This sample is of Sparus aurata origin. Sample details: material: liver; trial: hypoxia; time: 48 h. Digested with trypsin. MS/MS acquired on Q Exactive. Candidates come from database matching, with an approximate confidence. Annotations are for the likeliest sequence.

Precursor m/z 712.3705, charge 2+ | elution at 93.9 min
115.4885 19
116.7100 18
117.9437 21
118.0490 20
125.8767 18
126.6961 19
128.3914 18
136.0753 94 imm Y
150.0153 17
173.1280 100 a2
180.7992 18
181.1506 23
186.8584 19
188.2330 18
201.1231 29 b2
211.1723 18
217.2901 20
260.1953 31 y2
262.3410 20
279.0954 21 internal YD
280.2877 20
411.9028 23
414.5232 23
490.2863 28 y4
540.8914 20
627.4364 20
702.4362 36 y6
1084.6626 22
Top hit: SLYDNELVTEIK, 90%
Modified residues: none; Molecular formula: C63H102N14O23; Theoretical neutral mass: 1422.7242 Da; Explained intensity: 45%; Protein match: dipeptidase E (si:dkey-69o16.5, A0A671V2G5); Location: 97-108; Species: Sparus aurata; Order not fixed by the main ion series: S1-L2, Y3-E6, L7-V8, T9-E10, I11-K12